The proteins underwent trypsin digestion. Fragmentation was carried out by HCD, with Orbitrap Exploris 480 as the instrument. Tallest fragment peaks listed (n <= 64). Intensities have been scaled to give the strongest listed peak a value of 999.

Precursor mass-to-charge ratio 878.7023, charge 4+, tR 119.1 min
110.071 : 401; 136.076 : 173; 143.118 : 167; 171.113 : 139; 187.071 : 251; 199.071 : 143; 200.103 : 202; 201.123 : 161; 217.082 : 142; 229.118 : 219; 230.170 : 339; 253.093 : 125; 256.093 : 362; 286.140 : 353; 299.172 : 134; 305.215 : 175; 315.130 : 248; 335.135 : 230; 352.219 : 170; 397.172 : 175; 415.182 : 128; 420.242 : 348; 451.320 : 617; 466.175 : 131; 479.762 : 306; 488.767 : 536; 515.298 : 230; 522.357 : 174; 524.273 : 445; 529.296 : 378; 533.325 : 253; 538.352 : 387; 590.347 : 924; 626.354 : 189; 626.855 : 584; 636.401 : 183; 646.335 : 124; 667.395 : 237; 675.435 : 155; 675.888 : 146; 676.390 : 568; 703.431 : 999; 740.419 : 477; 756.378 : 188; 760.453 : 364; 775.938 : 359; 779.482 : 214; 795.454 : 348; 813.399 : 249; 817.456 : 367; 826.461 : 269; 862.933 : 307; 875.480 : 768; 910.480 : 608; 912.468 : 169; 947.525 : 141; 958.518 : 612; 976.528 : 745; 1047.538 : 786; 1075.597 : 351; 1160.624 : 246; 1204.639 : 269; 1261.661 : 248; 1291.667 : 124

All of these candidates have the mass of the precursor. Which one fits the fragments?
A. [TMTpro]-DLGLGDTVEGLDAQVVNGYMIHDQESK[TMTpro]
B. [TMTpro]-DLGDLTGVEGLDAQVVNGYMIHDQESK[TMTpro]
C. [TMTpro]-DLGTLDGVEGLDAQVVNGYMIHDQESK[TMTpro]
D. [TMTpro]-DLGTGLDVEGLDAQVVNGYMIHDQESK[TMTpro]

A
Number of matched b and y ions: 24 for A, 21 for B, 21 for C and 21 for D.

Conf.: firm, 99%
Fragment annotation: 110.07 is H immonium | 136.08 is Y immonium | 143.12 is int LG-CO | 171.11 is int LG | 187.07 is int EG | 199.07 is int DT-H2O | 200.10 is int AQ | 201.12 is int TV | 217.08 is int DT | 229.12 is int VE | 253.09 is int HD | 286.14 is int LGD | 299.17 is int AQV | 305.22 is intact tag | 315.13 is int DAQ | 335.14 is int NGY | 415.18 is int EGLD | 420.24 is b1 | 451.32 is y1 | 466.18 is int NGYM | 524.27 is y6++ | 533.33 is b2 | 538.35 is y2 | 590.35 is b3 | 646.34 is y8++ | 667.40 is y3 | 675.44 is a4 | 703.43 is b4 | 756.38 is y10++ | 760.45 is b5 | 795.45 is y4 | 813.40 is y11++ | 862.93 is y12++ | 875.48 is b6 | 910.48 is y5 | 912.47 is y13++ | 958.52 is b7-H2O | 976.53 is b7 | 1047.54 is y6 | 1075.60 is b8 | 1160.62 is y7 | 1204.64 is b9 | 1261.66 is b10 | 1291.67 is y8